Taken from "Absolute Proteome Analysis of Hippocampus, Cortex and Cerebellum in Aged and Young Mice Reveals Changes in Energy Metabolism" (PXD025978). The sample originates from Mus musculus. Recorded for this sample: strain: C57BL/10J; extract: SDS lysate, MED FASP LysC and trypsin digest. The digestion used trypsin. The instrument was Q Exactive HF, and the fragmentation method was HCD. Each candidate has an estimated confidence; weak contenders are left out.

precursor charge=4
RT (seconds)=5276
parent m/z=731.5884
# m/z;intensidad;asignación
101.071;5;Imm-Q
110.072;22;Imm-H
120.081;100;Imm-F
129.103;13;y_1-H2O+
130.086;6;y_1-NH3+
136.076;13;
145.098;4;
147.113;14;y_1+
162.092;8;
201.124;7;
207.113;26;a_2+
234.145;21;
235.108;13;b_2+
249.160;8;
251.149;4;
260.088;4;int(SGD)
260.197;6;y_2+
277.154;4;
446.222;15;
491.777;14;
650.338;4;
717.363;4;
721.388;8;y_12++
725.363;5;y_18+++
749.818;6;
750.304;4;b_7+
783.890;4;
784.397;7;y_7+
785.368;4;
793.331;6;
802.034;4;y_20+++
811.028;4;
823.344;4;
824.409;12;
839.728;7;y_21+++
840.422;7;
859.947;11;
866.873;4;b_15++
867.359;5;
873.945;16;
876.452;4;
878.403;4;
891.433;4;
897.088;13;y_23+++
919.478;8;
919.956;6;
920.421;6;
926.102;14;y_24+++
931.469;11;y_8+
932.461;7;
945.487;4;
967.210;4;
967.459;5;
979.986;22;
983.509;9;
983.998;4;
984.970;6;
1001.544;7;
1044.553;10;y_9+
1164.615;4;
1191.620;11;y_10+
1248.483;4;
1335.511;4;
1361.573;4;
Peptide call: FSGDLDDQTCREDLHFLFSNHGEIK (confidence 99%)
Monoisotopic mass: 2922.3243 Da | Precursor error: +0.1 ppm | Share of listed intensity explained: 51% | Backbone bonds with an ion: 12 of 24 | Protein: Lupus La protein homolog (Ssb, P32067) | Protein positions: 235-259 | Protein's organism: Mus musculus | Order taken from the database: G3-D4, Q8-D13, L14-H15, S19-E23